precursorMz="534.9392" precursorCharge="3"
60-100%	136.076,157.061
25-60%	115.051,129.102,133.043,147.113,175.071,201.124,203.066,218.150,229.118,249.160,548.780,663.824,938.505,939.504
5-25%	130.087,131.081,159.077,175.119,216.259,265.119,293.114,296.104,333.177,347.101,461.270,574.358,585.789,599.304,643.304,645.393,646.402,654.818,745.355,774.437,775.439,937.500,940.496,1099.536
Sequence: LYETPSAYAEFRR
Estimated probability: 90%
Mods: none | Mass error: +7.5 ppm | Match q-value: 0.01 | Taxon: Streptococcus mutans | Neutral mass: 1601.796 Da | Order not fixed by the main ion series: P5-R12
Fragment annotation: 136.076 (imm(Y)); 175.119 (y1); 249.160 (a2); 548.780 (y9 2+); 599.304 (y10 2+); 654.818 (y11-H2O 2+); 663.824 (y11 2+); 745.355 (y12 2+)
Probable co-eluting peptide: SDIDAC(cam)YEALKDAK, 3+, precursor 533.58. Ions: 147.113 (y1); 203.066 (b2); 218.150 (y2); 333.177 (y3); 461.270 (y4); 574.358 (y5); 645.393 (y6); 774.437 (y7); 937.500 (y8)

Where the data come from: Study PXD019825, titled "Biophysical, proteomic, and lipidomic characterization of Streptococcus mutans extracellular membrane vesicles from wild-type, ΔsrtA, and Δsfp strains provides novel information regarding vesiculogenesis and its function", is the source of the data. Sampled organism(s): Streptococcus mutans serotype C. Sample conditions: material: cytoplasmic membrane; medium: Terleckyj defined medium; genotype: srtA deletion. The proteins underwent trypsin digestion. Spectra from Q Exactive HF.